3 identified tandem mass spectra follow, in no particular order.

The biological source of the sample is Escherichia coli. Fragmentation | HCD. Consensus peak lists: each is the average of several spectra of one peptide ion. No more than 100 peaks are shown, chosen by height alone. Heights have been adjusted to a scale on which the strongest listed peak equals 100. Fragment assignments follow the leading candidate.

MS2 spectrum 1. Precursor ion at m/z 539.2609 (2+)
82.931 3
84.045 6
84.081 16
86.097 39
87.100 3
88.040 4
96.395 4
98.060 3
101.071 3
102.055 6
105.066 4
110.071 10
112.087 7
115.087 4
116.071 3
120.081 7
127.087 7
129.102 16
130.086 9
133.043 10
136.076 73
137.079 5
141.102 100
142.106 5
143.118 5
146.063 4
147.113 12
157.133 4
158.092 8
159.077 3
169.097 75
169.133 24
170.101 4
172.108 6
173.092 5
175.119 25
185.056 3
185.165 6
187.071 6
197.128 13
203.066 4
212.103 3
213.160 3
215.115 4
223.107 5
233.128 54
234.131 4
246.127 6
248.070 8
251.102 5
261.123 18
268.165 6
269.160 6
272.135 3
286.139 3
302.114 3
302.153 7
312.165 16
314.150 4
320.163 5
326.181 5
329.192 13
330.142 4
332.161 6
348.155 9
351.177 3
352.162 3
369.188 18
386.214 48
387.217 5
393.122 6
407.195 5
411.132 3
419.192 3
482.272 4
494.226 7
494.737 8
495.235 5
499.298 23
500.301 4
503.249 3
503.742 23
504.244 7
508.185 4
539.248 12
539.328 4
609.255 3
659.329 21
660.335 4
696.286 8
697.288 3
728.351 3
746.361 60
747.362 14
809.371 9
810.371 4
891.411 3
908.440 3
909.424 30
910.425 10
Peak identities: y1 +R at 175.119; y3 +PG at 329.192; y4 +G at 386.214; y5 +I at 499.298; y6 +C(+57.02) at 659.329; y7 +S at 746.361; y8 +Y at 909.424; y9++ +P at 503.742; b2 +AP at 169.097; b3 +Y at 332.161; b4 +S at 419.192; y1-NH3 at 158.092; y2-NH3 at 215.115; y3-NH3 at 312.165; y4-NH3 at 369.188; y5-NH3 at 482.272; y7-H2O at 728.351; y8-H2O at 891.411; y9-H2O++ at 494.737; b3-H2O at 314.150; a2 at 141.102; int. GPG at 212.103; int. YS-CO at 223.107; int. PY-CO at 233.128; int. SC(+57.02) at 248.070; int. YS at 251.102; int. PY at 261.123; int. IGP at 268.165; int. PYS-H2O at 330.142; int. PYS at 348.155; int. YSC(+57.02)-H2O at 393.122; int. YSC(+57.02) at 411.132; int. PYSC(+57.02) at 508.185; Imm-L/I at 86.097; Imm-R-NH3 at 112.087; Imm-C(cam) at 133.043; Imm-Y at 136.076; Imm-L/I isotope at 87.100; Imm-Y isotope at 137.079; a2 isotope at 142.106; b2 isotope at 170.101; int. PY-CO isotope at 234.131; y4 isotope at 387.217; y9-H2O++ isotope at 495.235; y5 isotope at 500.301; y9++ isotope at 504.244; y6 isotope at 660.335; y7 isotope at 747.362; y8 isotope at 910.425
Proposed sequence: APYSC(+57.02)IGPGR
Match probability: 0.99
Modifications: carbamidomethylation on C5; Theoretical neutral mass: 1076.5073 Da; Residues whose order the peaks leave open: P8-G9

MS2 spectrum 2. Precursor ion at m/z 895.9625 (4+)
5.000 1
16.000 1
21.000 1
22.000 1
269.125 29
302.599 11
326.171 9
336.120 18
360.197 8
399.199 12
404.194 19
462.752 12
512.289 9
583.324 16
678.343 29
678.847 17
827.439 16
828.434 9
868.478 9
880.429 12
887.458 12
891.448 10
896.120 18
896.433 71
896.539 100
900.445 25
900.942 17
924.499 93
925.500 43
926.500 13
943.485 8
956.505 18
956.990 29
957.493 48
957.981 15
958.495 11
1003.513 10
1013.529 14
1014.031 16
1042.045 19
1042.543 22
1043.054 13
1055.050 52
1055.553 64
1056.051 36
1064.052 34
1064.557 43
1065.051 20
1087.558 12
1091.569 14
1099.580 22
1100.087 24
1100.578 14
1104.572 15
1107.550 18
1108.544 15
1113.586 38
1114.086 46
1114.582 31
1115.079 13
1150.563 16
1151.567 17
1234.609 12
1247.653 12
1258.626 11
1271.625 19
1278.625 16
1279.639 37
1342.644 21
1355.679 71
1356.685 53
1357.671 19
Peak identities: y7 at 827.439; y8 +P at 924.499; y8++ at 462.752; y9 +Y at 1087.558; y11 +GN at 1258.626; y12 +P at 1355.679; y12++ at 678.343; b16++ at 900.445; b17++ +L at 956.990; b18++ +L at 1013.529; b19++ +T at 1064.052; b20++ +V at 1113.586; b23++ +PGN at 1247.653; b19-H2O++ at 1055.050; b20-H2O++ at 1104.572; int. PGN at 269.125; y12++ isotope at 678.847; y7 isotope at 828.434; b16++ isotope at 900.942; y8 isotope at 925.500; y8 2nd isotope at 926.500; b17++ isotope at 957.493; b17++ 2nd isotope at 957.981; b17++ 3rd isotope at 958.495; b18++ isotope at 1014.031; b19-H2O++ isotope at 1055.553; b19-H2O++ 2nd isotope at 1056.051; b19++ isotope at 1064.557; b19++ 2nd isotope at 1065.051; b20++ isotope at 1114.086; b20++ 2nd isotope at 1114.582; b20++ 3rd isotope at 1115.079; y12 isotope at 1356.685; y12 2nd isotope at 1357.671
Proposed sequence: DGVLTRVEGEERVEETLLTVPGNYPAYYAAIR
Match probability: 0.90
Modifications: none; Theoretical neutral mass: 3579.8209 Da; Species: Escherichia coli; Residues whose order the peaks leave open: D1-T16, G22-N23, A26-R32

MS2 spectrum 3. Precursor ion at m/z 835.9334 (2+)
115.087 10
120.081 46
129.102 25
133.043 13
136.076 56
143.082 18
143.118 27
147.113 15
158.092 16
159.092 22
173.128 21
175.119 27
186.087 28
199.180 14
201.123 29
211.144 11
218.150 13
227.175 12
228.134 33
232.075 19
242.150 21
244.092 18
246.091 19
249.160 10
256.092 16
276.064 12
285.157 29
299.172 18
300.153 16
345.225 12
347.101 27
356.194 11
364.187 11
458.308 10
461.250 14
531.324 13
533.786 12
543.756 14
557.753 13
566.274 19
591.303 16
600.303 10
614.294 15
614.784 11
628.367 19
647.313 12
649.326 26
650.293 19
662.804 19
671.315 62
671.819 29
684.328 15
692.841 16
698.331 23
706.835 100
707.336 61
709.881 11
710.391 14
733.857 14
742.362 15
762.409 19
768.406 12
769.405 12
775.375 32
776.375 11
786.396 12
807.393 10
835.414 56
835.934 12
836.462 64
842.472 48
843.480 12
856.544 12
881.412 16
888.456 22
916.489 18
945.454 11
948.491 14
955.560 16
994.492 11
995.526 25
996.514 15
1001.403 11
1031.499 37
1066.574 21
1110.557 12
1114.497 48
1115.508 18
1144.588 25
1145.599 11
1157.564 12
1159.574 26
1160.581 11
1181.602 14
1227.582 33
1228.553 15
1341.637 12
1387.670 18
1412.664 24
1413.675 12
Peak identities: y1 +R at 175.119; y3 +GL at 345.225; y4 +L at 458.308; y9 at 1031.499; y10 +L at 1144.588; y12 +DQ at 1387.670; b10 at 1114.497; y1-NH3 at 158.092; y13-NH3++ at 742.362; a2 at 143.118; parent++ at 835.934; b10 isotope at 1115.508; y10 isotope at 1145.599
Proposed sequence: AVIDQLDDDEVLGLR
Match probability: 0.90
Modifications: none; Theoretical neutral mass: 1669.8523 Da; Residues whose order the peaks leave open: A1-I3, D4-Q5, D7-E10, G13-L14